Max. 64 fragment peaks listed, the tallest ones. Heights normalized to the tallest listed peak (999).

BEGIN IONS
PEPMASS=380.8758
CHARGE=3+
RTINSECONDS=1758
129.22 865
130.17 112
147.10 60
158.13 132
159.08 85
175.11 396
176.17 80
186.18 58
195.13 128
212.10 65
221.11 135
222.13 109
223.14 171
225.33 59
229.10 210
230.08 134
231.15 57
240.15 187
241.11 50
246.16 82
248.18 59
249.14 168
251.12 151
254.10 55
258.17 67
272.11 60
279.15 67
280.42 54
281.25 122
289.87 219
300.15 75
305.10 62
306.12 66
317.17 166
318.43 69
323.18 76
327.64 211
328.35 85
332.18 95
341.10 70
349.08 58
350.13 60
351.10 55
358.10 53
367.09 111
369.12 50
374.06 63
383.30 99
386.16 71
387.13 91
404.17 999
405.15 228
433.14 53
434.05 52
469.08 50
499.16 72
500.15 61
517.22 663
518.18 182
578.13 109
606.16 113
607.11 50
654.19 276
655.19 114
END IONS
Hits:
  EKTQHLSAAR	confident, 99%
Modifications: none
Molecular formula: C47H81N17O16
Calculated monoisotopic mass: 1139.6047 Da
Error: +0.7 ppm
Matched intensity: 44%
Bonds covered: 7 of 9
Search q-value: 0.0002
Species: Homo sapiens
Precursor neutral mass: 1139.606 Da
Peak annotations:
- y4, 404.17
- y5, 517.22
- y1, 175.11
- y6, 654.19
- y4 isotope, 405.15
- y6^2+, 327.64
- y2-NH3, 229.10
- y5 isotope, 518.18
- y3, 317.17
- y6 isotope, 655.19
- y4-NH3, 387.13
- y2, 246.16
- y3-NH3, 300.15
- y4-H2O, 386.16
- b3-H2O, 341.10
- b2, 258.17
- b6^2+, 369.12

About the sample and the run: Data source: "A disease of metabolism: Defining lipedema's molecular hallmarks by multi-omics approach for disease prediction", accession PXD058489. Sample source (organism): Homo sapiens. Adipose tissue lysate (80 µg) separated on 10% SDS-PAGE, lane cut into eight slices, in-gel trypsin digestion, C18 ZipTip desalting; label-free LC-MS/MS on Orbitrap Fusion Lumos. Conditions of this sample: run type: fraction series; material: subcutaneous adipose tissue; fraction: gel slice 1. The enzyme used for digestion was trypsin. Source instrument: Orbitrap Fusion Lumos. Fragments were measured at unit resolution, so match them within 0.5 m/z.